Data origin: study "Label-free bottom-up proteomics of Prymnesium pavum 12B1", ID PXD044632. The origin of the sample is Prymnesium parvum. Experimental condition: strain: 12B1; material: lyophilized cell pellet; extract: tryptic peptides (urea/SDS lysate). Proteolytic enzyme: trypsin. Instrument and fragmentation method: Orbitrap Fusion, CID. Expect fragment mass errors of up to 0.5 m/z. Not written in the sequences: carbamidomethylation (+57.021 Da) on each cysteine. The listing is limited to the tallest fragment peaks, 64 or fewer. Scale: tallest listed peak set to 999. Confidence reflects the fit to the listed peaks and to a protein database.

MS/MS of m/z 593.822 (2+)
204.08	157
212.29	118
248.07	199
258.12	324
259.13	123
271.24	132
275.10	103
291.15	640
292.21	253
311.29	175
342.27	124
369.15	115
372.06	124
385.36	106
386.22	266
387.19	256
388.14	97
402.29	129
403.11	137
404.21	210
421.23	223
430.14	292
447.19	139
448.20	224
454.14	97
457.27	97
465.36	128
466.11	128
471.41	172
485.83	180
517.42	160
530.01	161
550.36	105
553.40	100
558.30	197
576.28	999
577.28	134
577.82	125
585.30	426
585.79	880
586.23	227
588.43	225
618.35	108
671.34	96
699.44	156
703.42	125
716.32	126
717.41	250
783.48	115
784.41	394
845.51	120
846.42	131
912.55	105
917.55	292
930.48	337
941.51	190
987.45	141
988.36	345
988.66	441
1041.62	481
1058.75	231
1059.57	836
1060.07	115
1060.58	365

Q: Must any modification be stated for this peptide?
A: None.

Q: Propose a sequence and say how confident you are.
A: KAAAEQAIQEK (very high)

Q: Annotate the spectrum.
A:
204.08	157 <?>
212.29	118 <?>
248.07	199 <?>
258.12	324 <?>
259.13	123 <?>
271.24	132 <b3>
275.10	103 <?>
291.15	640 <?>
292.21	253 <?>
311.29	175 <?>
342.27	124 <b4>
369.15	115 <?>
372.06	124 <?>
385.36	106 <?>
386.22	266 <?>
387.19	256 <?>
388.14	97 <?>
402.29	129 <?>
403.11	137 <?>
404.21	210 <y3>
421.23	223 <?>
430.14	292 <?>
447.19	139 <?>
448.20	224 <?>
454.14	97 <?>
457.27	97 <?>
465.36	128 <?>
466.11	128 <?>
471.41	172 <b5>
485.83	180 <?>
517.42	160 <y4>
530.01	161 <y10²⁺>
550.36	105 <?>
553.40	100 <?>
558.30	197 <?>
576.28	999 <?>
577.28	134 <?>
577.82	125 <?>
585.30	426 <parent-H2O²⁺>
585.79	880 <parent-NH3²⁺>
586.23	227 <?>
588.43	225 <y5>
618.35	108 <?>
671.34	96 <?>
699.44	156 <y6-NH3>
703.42	125 <?>
716.32	126 <y6>
717.41	250 <?>
783.48	115 <b8>
784.41	394 <?>
845.51	120 <y7>
846.42	131 <?>
912.55	105 <?>
917.55	292 <?>
930.48	337 <?>
941.51	190 <?>
987.45	141 <y9>
988.36	345 <?>
988.66	441 <?>
1041.62	481 <?>
1058.75	231 <y10>
1059.57	836 <?>
1060.07	115 <?>
1060.58	365 <?>